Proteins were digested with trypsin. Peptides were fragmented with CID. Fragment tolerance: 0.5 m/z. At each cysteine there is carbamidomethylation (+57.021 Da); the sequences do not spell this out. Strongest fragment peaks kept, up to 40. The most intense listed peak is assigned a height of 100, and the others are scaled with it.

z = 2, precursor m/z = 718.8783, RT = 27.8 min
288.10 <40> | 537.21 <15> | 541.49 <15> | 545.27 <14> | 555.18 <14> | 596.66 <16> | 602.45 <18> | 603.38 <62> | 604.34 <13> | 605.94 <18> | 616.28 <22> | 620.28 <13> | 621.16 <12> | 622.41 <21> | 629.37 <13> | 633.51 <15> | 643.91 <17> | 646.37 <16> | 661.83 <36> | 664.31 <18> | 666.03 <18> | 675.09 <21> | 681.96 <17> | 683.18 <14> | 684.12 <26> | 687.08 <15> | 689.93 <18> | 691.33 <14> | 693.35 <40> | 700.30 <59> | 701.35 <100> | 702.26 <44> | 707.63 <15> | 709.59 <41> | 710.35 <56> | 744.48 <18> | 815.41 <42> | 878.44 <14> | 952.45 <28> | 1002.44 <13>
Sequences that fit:
- IIEEHAQALQER - 99%
Formula: C61H101N19O21; Bonds covered: 7 of 11; Observed mass: 1435.742 Da; Order taken from the database: L9-R12
Interpreted peaks:
541.49  y9++
545.27  y4
605.94  y10++
616.28  y5
622.41  b5
693.35  b6
709.59  parent-H2O++
744.48  y6
815.41  y7
952.45  y8